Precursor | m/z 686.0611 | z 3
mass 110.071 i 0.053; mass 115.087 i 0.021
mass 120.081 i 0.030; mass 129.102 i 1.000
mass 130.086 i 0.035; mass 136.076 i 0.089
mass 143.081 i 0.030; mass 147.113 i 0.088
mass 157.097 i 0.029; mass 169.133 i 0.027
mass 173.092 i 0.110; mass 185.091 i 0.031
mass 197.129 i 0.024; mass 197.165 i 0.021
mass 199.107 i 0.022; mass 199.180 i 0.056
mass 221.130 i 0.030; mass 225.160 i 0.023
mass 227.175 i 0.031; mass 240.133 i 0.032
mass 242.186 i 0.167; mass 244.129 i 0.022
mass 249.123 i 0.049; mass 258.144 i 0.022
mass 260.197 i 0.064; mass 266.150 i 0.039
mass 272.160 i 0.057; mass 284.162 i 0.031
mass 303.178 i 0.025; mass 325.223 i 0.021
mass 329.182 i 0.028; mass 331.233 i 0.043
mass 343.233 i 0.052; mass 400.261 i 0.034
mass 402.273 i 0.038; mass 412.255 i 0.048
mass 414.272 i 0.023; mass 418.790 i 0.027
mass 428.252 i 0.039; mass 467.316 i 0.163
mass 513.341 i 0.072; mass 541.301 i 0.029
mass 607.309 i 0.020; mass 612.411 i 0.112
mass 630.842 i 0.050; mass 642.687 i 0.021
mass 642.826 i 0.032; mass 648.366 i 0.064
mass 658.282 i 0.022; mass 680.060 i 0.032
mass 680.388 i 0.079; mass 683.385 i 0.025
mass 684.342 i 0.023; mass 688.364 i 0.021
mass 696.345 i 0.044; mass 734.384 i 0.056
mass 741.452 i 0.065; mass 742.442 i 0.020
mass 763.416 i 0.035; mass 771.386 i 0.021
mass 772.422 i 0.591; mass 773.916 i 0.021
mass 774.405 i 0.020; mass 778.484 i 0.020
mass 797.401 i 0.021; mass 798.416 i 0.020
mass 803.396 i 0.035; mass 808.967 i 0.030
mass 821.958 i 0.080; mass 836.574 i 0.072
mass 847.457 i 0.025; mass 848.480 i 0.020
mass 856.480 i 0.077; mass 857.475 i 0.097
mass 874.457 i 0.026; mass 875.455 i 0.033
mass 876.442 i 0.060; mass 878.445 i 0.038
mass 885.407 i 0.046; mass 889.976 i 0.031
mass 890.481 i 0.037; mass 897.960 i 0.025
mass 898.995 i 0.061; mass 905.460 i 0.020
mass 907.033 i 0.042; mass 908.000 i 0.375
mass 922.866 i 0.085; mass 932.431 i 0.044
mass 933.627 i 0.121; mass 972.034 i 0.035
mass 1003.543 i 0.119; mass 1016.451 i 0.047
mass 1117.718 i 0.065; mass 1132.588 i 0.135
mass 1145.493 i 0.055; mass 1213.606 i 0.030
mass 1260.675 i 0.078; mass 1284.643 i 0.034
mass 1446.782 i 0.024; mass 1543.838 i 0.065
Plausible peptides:
1. LKTAVPSVKEFDEPLAALK (confidence 99%)
Calculated monoisotopic mass: 2055.1616 Da
Explained intensity: 68%
Bonds covered: 17 of 18
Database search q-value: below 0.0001
From protein: Redoxin domain protein (Amuc_2173, B2UPV2)
Position in protein: 245-263
Species: Akkermansia muciniphila
Order not shown by the fragments: P14-L15
Peak labels: 115.087 [AA-CO internal]; 120.081 [imm(F)]; 129.102 [y1-H2O]; 130.086 [y1-NH3]; 143.081 [AA internal]; 147.113 [y1]; 157.097 [PS-CO internal]; 169.133 [VP-CO internal]; 173.092 [TA internal]; 185.091 [PS internal]; 197.129 [VP internal]; 225.160 [b2-NH3]; 240.133 [KE-H2O internal]; 242.186 [b2]; 258.144 [KE internal]; 260.197 [y2]; 266.150 [VPS-H2O internal]; 272.160 [TAV internal]; 284.162 [VPS internal]; 325.223 [b3-H2O]; 331.233 [y3]; 343.233 [b3]; 402.273 [y4]; 412.255 [PSVK internal]; 414.272 [b4]; 513.341 [b5]; 541.301 [PSVKE internal]; 612.411 [y6]; 630.842 [y11^2+]; 648.366 [y18^3+]; 680.060 [precursor-H2O^3+]; 680.388 [y12^2+]; 688.364 [PSVKEF internal]; 741.452 [y7]; 763.416 [y14-H2O^2+]; 772.422 [y14^2+]; 778.484 [b8-H2O]; 821.958 [y15^2+]; 848.480 [y16-H2O^2+]; 856.480 [y8]; 857.475 [y16^2+]; 890.481 [b17-NH3^2+]; 898.995 [b17^2+]; 908.000 [y17^2+]; 1003.543 [y9]; 1132.588 [y10]; 1260.675 [y11]; 1446.782 [y13]; 1543.838 [y14]

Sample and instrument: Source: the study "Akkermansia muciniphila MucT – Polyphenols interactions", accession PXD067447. The biological source of the sample is Akkermansia muciniphila ATCC BAA-835. The sample: strain: MucT (ATCC BAA-835); material: cells; medium: basal medium; treatment: vehicle control; time: 21 h. Cleavage enzyme: trypsin. The measurements used Orbitrap Exploris 480 as the mass spectrometer and HCD for fragmentation.